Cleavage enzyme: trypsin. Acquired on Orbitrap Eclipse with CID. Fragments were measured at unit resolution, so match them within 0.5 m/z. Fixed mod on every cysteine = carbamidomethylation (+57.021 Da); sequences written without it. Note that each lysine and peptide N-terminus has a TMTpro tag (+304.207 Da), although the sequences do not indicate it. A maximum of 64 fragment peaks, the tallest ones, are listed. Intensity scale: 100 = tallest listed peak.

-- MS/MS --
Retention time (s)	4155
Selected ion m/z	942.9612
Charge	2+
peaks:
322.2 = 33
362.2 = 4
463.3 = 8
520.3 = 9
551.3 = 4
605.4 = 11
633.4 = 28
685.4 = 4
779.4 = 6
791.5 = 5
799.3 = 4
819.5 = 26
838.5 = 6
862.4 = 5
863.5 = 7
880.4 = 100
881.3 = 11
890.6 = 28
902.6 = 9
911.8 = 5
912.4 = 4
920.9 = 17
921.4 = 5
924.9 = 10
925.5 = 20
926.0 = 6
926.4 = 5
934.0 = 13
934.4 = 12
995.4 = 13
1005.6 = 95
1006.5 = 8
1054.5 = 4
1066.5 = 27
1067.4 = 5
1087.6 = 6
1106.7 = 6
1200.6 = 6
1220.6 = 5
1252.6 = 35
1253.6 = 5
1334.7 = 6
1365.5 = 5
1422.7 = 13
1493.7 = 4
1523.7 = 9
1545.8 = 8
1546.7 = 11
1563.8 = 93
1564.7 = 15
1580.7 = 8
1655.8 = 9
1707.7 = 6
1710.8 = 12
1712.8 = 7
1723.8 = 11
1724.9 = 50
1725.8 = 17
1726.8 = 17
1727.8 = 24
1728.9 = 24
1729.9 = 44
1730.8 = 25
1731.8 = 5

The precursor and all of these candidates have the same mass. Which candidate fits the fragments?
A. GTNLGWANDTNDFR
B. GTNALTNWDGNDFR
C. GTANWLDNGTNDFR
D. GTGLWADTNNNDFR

D: GTGLWADTNNNDFR. Matched b and y fragment ions: 11 for A, 10 for B, 9 for C and 22 for D.

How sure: almost certain, 99%
Ions assigned:
322.2	y_2
362.2	b_1
463.3	b_2
520.3	b_3
551.3	y_4
605.4	a_4
633.4	b_4
779.4	y_6
791.5	a_5
819.5	b_5
862.4	y_7-H2O
863.5	y_7-NH3
880.4	y_7
881.3	y_7 isotope
890.6	b_6
934.0	precursor-H2O 2+
995.4	y_8
1005.6	b_7
1006.5	b_7 isotope
1066.5	y_9
1067.4	y_9 isotope
1106.7	b_8
1220.6	b_9
1252.6	y_10
1253.6	y_10 isotope
1334.7	b_10
1365.5	y_11
1422.7	y_12
1523.7	y_13
1545.8	b_12-H2O
1546.7	b_12-NH3
1563.8	b_12
1564.7	b_12 isotope
1710.8	b_13